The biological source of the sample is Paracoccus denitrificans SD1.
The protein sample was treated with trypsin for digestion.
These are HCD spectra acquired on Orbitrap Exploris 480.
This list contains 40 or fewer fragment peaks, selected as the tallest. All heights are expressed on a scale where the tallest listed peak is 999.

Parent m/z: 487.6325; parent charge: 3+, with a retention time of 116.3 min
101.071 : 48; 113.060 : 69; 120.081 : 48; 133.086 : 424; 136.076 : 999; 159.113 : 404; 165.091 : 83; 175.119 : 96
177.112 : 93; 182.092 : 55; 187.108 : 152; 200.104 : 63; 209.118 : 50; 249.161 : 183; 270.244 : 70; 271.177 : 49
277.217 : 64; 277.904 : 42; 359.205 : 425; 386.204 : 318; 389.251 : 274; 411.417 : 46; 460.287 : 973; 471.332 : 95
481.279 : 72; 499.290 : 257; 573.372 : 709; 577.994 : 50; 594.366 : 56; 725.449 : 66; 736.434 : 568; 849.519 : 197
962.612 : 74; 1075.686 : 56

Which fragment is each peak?
175.119 is y_1; 389.251 is y_3; 460.287 is y_4; 573.372 is y_5; 736.434 is y_6; 849.519 is y_7; 962.612 is y_8; 1075.686 is y_9; 187.108 is b_2; 386.204 is b_4; 499.290 is b_5; 725.449 is b_7; 271.177 is y_2-17; 481.279 is b_5-18; 594.366 is b_6-18; 159.113 is a_2; 200.104 is internal QA; 101.071 is immonium Q; 136.076 is immonium Y

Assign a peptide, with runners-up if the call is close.
1) SVQAIILYLATLR (confidence 99%)

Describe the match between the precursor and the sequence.
Error -0.4 ppm vs. calculated m/z 487.6327.